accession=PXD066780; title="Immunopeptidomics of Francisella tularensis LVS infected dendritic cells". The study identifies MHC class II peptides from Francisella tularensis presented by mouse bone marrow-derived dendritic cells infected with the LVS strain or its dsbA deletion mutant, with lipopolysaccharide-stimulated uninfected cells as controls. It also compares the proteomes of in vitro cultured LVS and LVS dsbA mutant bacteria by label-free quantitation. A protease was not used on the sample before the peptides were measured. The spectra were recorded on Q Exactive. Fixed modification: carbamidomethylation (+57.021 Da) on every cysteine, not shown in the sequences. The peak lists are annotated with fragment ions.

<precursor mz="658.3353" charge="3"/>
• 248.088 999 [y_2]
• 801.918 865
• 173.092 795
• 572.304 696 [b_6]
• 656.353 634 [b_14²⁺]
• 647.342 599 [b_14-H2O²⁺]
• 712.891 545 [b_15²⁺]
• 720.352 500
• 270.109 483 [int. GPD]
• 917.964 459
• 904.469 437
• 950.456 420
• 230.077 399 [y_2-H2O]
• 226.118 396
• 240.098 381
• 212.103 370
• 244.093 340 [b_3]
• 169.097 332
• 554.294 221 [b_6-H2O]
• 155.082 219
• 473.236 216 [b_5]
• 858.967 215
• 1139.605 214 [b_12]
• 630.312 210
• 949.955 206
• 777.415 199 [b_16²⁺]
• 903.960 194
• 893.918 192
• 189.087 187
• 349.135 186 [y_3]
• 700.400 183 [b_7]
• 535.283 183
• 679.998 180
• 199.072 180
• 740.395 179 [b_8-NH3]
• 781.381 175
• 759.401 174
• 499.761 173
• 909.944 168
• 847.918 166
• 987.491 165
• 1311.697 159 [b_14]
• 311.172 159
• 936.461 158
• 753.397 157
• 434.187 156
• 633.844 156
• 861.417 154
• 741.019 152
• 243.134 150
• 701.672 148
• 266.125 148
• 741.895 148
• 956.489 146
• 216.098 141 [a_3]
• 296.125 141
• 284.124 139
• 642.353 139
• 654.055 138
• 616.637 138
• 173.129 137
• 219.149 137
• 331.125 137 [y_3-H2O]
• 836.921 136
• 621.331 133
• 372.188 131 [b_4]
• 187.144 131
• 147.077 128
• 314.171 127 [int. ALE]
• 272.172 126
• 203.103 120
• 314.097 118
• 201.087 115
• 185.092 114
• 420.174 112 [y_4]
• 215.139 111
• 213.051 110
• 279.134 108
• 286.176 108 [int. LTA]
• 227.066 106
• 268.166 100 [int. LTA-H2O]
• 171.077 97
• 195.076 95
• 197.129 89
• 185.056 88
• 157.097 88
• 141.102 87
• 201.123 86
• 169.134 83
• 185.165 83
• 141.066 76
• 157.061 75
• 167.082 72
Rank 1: GADKTVKGPDGLTALEATDN
ID confidence: 0.99
Could also be: -
Mods: none
Elemental formula: C82H137N23O33
Calculated monoisotopic mass: 1971.9749 Da
Precursor error: +4.6 ppm
Intensity explained: 35%
Cleavages seen: 11 of 19
Source protein: Myotrophin (Mtpn, P62774)
Protein positions: 91-110
Observed mass: 1971.984 Da
Order taken from the database: G1-D3, G8-L12, T13-A14, D19-N20